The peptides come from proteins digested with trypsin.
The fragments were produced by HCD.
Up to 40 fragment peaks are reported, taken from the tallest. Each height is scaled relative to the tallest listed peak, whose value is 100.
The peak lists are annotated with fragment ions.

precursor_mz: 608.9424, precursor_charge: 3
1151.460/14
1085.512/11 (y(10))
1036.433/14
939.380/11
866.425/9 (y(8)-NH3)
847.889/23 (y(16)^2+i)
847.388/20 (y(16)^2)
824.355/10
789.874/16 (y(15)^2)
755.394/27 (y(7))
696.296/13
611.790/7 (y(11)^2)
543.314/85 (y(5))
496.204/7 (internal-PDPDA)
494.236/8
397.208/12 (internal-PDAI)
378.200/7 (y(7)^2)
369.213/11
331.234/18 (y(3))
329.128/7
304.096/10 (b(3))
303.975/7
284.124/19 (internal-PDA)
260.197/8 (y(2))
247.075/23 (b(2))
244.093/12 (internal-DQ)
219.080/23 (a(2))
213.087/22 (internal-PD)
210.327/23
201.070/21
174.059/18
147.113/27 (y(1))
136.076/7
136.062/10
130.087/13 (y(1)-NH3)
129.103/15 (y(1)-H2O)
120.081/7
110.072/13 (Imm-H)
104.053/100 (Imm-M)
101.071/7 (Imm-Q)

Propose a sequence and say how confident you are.
MN[+0.9840]GALDHSDQPDPDAIK
Reliability: 99%

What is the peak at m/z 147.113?
The peak at m/z 147.113 is y(1): the last residue (K), charge 1+.

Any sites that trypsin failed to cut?
No missed cleavages.

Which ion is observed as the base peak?
m/z 104.053 is Imm-M: the immonium ion of methionine.